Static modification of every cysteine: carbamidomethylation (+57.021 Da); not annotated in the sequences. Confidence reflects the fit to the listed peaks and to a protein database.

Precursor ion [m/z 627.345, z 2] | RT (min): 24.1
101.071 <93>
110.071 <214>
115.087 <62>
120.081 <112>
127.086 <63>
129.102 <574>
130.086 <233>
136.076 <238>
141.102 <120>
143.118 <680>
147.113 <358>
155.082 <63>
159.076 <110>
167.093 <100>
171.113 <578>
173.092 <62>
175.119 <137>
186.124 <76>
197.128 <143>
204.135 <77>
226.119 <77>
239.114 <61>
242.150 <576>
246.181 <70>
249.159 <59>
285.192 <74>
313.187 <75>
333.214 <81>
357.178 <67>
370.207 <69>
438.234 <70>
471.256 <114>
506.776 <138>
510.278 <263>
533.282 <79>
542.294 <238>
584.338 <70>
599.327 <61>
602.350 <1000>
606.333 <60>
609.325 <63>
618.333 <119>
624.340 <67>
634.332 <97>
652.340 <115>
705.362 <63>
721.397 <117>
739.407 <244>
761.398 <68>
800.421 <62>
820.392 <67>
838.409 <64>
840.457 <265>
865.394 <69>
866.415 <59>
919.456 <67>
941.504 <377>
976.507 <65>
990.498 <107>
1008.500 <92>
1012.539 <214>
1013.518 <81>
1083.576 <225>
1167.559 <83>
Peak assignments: 147.113 is y1 +K, 246.181 is y2 +V, 333.214 is y3 +S, 602.350 is y6 +PTA, 739.407 is y7 +H, 370.207 is y7^2, 840.457 is y8 +T, 941.504 is y9 +T, 471.256 is y9^2, 1012.539 is y10 +A, 506.776 is y10^2, 1083.576 is y11 +A, 542.294 is y11^2, 171.113 is b2 +GL, 242.150 is b3 +A, 313.187 is b4 +A, 652.340 is b7 +TTH, 1008.500 is b11, 129.102 is y1-18, 130.086 is y1-17, 584.338 is y6-18, 721.397 is y7-18, 533.282 is y11-18^2, 634.332 is b7-18, 990.498 is b11-18, 143.118 is a2, 285.192 is a4, 155.082 is int. AT-18, 159.076 is int. AS, 173.092 is int. AT, 239.114 is int. TH, 357.178 is int. PTAS, 110.071 is imm H
Proposed peptide: GLAATTHPTASVK (very strong, 99%)
Formula: C54H92N16O18; Explained intensity: 73%; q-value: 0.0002; Protein match: Hexokinase-2 (HK2, A2PYL6); Position in protein: 50-62; Neutral mass: 1252.675 Da

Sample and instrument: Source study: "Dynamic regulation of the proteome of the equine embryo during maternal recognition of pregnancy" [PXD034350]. The biological material was derived from Equus caballus. Experimental condition: material: embryo (conceptus). Digest: trypsin. Mass spectrometer Q Exactive HF, fragmentation HCD.